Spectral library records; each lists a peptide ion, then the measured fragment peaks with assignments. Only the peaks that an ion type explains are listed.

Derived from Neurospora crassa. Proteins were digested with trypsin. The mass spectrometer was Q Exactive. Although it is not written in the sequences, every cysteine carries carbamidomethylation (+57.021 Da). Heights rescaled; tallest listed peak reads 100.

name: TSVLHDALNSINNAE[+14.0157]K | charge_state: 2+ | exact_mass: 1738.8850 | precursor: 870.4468
Product m/z | INTENSITY | assignment
110.072 | 100 | H immonium
129.102 | 58 | y1-H2O
130.086 | 24 | y1-NH3
147.113 | 42 | y1
189.087 | 16 | b2
270.144 | 60 | b3-H2O
272.161 | 16 | y2-H2O
288.156 | 23 | b3
290.171 | 9 | y2
299.173 | 11 | internal ALN
361.208 | 9 | y3
366.177 | 14 | internal LHD
475.253 | 11 | y4
510.306 | 11 | a5
538.299 | 13 | b5
572.270 | 9 | y5-NH3
576.306 | 13 | b11^2
589.295 | 25 | y5
653.326 | 15 | b6
724.363 | 18 | b7
789.415 | 14 | y7
837.442 | 17 | b8
903.450 | 21 | y8
1016.544 | 10 | y9
1020.509 | 10 | b10-H2O
1087.574 | 19 | y10
1202.596 | 24 | y11
1339.658 | 12 | y12
Reliability: highly likely, 90%

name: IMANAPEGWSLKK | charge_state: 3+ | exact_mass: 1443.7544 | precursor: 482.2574
Product m/z | INTENSITY | assignment
104.053 | 100 | M immonium
129.102 | 78 | y1-H2O
130.086 | 20 | y1-NH3
147.113 | 27 | y1
159.092 | 27 | W immonium
217.137 | 90 | a2
245.130 | 22 | b2
257.124 | 18 | internal ANA
257.197 | 5 | y2-H2O
275.208 | 28 | y2
284.124 | 15 | internal PEG
317.128 | 32 | internal MAN
388.164 | 7 | internal MANA
388.291 | 4 | y3
470.206 | 4 | internal PEGW
472.763 | 46 | y8^2
475.321 | 28 | y4
501.249 | 5 | b5
508.279 | 6 | y9^2
557.237 | 4 | internal PEGWS
718.424 | 34 | y6
829.449 | 5 | y7-H2O
847.470 | 22 | y7
944.518 | 75 | y8
1015.552 | 7 | y9
Reliability: almost certain, 99%